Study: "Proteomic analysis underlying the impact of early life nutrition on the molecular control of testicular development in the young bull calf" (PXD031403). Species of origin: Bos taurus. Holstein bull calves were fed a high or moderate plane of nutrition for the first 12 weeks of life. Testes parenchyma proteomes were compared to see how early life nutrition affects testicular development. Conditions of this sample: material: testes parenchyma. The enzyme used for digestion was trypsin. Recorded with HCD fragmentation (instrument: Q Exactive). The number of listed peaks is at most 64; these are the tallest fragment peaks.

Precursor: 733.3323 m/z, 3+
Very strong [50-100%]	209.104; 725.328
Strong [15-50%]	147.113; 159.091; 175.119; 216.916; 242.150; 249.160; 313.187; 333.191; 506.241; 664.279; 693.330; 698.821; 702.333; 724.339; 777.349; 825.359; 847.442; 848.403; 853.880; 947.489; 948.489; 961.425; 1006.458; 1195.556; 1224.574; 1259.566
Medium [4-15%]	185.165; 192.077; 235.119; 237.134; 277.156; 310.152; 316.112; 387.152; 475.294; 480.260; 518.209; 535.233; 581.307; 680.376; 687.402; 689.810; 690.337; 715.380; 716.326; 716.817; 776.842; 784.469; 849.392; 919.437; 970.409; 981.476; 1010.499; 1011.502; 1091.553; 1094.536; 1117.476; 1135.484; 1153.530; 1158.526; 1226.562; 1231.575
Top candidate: HVVSC[Carbamidomethyl]SSQDSTYC[Carbamidomethyl]AENLLK (confidence 90%)
Elemental formula: C90H144N26O34S2
Error: -1.3 ppm
Intensity explained: 7%
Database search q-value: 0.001
Neutral mass: 2196.975 Da
Residues whose order the peaks leave open: H1-V2, V3-T11, A14-L18
Ions assigned: 147.113 [y1], 237.134 [b2], 687.402 [y6], 847.442 [y7], 1010.499 [y8], 1011.502 [y8 isotope]
Apparently also in the isolation window: LQAFSAAIENC[Carbamidomethyl]NK, charge 2, m/z 733.36; its peaks: 242.150 [b2], 313.187 [b3], 535.233 [y4], 1006.458 [y9], 1153.530 [y10], 1224.574 [y11]